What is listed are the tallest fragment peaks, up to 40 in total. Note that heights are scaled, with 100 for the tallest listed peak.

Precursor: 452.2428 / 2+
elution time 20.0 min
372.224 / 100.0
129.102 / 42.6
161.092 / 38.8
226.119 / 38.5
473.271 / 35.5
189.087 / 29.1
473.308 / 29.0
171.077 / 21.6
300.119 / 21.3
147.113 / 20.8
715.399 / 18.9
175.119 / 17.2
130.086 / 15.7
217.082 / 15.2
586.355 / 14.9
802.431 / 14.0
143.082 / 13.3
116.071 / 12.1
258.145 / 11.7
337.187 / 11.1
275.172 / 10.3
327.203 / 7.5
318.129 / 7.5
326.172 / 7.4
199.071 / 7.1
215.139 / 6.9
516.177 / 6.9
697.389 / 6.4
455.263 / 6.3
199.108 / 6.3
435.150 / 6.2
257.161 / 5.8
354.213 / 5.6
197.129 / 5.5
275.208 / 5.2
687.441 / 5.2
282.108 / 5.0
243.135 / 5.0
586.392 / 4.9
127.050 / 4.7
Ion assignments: y1-H2O = 129.102 | y1-NH3 = 130.086 | y1 = 147.113 | a2 = 161.092 | b2-H2O = 171.077 | b2 = 189.087 | int IT-H2O = 197.129 | int SE-H2O = 199.071 | int TP = 199.108 | int IT = 215.139 | int SE = 217.082 | int PQ = 226.119 | int EI = 243.135 | y2-H2O = 257.161 | y2-NH3 = 258.145 | y2 = 275.172 | b3-H2O = 300.119 | b3 = 318.129 | y3-H2O = 354.213 | y3 = 372.224 | y4-H2O = 455.263 | y4 = 473.271 | y5 = 586.355 | y6-H2O = 697.389 | y6 = 715.399 | y7 = 802.431
Proposed peptide: TSEITPQK 99%
Mods: none | Molecular formula: C38H66N10O15 | Precursor error: +0.1 ppm | Protein: Titin (TTN, Q8WZ42) | Residues: 33884-33891 | Organism: Homo sapiens | Residues the ladder does not order: none

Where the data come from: The sample was taken from Homo sapiens. Sample conditions: clinical group: histologically normal; time: adult; material: heart; extract: SDS-PAGE gel protein fractionation; method: gel fractionation, LTQ Orbitrap Elite; fraction: 10. The protease here was trypsin. Fragmentation: HCD.